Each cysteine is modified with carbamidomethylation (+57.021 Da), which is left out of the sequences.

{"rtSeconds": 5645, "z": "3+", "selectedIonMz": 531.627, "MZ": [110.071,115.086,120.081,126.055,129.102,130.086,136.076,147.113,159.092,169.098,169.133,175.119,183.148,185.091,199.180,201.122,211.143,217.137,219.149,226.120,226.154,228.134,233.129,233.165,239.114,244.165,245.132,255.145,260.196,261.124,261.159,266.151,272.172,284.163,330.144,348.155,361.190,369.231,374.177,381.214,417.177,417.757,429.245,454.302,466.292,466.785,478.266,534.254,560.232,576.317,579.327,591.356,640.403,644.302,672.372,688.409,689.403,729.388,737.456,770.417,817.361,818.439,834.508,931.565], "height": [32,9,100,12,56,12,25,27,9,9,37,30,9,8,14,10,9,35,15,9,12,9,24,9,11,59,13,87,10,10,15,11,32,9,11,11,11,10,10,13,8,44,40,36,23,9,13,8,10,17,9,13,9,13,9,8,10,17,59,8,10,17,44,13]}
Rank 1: AGPYSSVPPPSVPLPK
Match probability: 99%
Elemental formula: C75H117N17O21
Calculated mass: 1591.8610 Da
Bonds covered: 8 of 15
Protein: Nucleolar and coiled-body phosphoprotein 1 (Nolc1, E9Q5C9)
Residues: 295-310
Precursor neutral mass: 1591.859 Da
Residues the ladder does not order: A1-P3, Y4-V7, S11-V12, P13-L14
Peak identities:
129.102	y1-H2O
130.086	y1-NH3
136.076	imm(Y)
147.113	y1
226.120	b3
226.154	y2-H2O
244.165	y2
330.144	internal PYS-H2O
348.155	internal PYS
369.231	y7^2
381.214	internal SVPP
417.757	y8^2
454.302	y4
478.266	internal PPPSV
534.254	internal PYSSV
640.403	y6
644.302	b7-H2O
737.456	y7
834.508	y8
931.565	y9

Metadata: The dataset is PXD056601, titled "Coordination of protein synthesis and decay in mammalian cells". Derived from Mus musculus. The digestion used trypsin. Fragmentation: HCD; instrument: Orbitrap Exploris 480.